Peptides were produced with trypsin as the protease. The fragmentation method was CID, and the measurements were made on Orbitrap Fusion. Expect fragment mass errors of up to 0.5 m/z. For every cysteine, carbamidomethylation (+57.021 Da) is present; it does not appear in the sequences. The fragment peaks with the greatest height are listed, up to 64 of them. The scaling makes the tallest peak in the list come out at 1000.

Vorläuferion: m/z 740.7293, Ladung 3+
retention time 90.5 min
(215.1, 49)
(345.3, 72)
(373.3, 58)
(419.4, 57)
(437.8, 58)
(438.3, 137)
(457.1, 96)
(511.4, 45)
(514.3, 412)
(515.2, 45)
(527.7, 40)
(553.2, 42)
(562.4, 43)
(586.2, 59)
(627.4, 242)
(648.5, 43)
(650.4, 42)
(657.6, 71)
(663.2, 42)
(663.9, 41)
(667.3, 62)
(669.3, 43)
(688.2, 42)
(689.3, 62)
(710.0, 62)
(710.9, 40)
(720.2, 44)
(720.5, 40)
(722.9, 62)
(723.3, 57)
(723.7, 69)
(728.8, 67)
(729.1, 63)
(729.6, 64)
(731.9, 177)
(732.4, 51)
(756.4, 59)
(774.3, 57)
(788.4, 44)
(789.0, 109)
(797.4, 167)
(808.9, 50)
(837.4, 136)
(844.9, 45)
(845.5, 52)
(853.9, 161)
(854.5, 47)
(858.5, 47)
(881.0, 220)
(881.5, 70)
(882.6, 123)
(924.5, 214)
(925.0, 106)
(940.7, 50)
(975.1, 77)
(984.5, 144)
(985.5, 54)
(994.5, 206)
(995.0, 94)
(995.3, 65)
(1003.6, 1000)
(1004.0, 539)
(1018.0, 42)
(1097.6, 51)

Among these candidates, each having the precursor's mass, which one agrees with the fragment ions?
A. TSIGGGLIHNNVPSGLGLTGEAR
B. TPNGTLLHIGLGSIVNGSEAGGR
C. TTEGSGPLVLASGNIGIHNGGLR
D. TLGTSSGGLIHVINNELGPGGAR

Answer: D (TLGTSSGGLIHVINNELGPGGAR). Ion matches (b and y): 3 for A, 2 for B, 2 for C and 21 for D.

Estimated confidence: high
Peaks accounted for:
  215.1 b2
  373.3 b4
  457.1 y5
  514.3 y6
  515.2 y6 isotope
  562.4 b12++
  627.4 y7
  774.3 b9
  797.4 b16++
  837.4 y17++
  853.9 b17++
  881.0 y18++
  882.6 b18++
  924.5 y19++
  975.1 y20++
  984.5 y10
  985.5 y10 isotope
  994.5 y21-H2O++
  1003.6 y21++
  1097.6 y11